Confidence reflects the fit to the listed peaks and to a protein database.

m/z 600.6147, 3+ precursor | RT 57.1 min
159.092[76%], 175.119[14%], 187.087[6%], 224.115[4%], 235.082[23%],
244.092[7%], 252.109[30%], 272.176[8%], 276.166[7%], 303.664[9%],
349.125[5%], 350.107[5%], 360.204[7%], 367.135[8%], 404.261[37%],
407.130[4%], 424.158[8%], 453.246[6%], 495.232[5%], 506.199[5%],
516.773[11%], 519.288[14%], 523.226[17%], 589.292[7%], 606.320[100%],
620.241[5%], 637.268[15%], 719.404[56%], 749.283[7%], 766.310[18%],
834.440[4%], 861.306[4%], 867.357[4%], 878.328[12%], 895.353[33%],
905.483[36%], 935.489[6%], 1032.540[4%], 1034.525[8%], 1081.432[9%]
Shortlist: {"NHDGVNEEWISDKTR": "99%"}
Theoretical neutral mass: 1798.8234 Da
Precursor mass error: -0.6 ppm
Backbone bonds with an ion: 13 of 14
Organism: Ruegeria pomeroyi
Precursor neutral mass: 1798.822 Da
Residues whose order the peaks leave open: N1-H2
Peak annotations:
imm(W): 159.09
y1: 175.12
a2: 224.12
b2-NH3: 235.08
internal NE: 244.09
b2: 252.11
y2: 276.17
y5²⁺: 303.66
b3-H2O: 349.13
b3-NH3: 350.11
y6²⁺: 360.20
b3: 367.14
y3: 404.26
b4-NH3: 407.13
b4: 424.16
y7²⁺: 453.25
a5: 495.23
b5-NH3: 506.20
y4: 519.29
b5: 523.23
y5-NH3: 589.29
y5: 606.32
b6-NH3: 620.24
b6: 637.27
y6: 719.40
b7-NH3: 749.28
b7: 766.31
a8: 867.36
b8-NH3: 878.33
b8: 895.35
y7: 905.48
y8: 1034.53
b9: 1081.43

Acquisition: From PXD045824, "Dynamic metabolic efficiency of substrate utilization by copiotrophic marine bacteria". Organisms in this study: Alteromonas macleodii and Ruegeria pomeroyi DSS-3. Recorded for this sample: strain: DSS-3; material: cells; medium: glucose + acetate. The proteins were cleaved with trypsin. Which instrument? Orbitrap Fusion.